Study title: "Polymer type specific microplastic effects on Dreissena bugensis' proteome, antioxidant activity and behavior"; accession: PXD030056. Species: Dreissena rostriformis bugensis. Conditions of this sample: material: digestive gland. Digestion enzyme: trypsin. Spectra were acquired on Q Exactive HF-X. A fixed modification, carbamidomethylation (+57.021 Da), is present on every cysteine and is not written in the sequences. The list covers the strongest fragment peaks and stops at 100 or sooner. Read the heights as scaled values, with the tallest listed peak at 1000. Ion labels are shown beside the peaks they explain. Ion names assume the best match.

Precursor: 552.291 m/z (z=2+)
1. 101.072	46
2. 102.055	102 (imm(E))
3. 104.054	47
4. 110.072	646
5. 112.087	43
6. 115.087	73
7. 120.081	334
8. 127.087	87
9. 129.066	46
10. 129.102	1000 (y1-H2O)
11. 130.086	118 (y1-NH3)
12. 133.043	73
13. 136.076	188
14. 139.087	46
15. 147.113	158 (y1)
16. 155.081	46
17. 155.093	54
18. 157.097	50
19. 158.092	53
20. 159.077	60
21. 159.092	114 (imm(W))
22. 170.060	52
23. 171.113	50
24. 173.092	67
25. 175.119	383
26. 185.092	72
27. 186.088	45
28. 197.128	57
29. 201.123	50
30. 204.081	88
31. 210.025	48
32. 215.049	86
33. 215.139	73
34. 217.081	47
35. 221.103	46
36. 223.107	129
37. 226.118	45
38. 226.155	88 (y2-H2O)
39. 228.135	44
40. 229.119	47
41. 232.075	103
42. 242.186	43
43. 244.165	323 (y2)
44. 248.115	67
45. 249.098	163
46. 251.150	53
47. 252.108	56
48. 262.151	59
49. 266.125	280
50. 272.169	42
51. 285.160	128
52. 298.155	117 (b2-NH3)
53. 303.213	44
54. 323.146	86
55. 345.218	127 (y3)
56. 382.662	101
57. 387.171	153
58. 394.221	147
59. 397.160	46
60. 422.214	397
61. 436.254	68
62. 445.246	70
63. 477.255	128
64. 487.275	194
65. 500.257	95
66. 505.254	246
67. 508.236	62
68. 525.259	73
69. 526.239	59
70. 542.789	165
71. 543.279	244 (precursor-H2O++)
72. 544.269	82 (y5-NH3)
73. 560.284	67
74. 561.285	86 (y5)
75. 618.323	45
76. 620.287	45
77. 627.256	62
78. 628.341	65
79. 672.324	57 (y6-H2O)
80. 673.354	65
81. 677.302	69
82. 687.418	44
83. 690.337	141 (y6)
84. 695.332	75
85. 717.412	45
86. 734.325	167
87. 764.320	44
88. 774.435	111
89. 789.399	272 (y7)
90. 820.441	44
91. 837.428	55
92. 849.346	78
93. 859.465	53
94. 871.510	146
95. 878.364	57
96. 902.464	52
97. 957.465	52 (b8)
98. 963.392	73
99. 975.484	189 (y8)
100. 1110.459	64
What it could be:
1. KWVETDTPK: 0.99
Chemical formula: C50H78N12O16
Matched intensity: 29%
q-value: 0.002
From protein: Inosine/uridine-preferring nucleoside hydrolase domain-containing protein (DPMN_054594, A0A9D4HRS2)
Cleavage: one end was not made by the enzyme
Order not fixed by the main ion series: T5-D6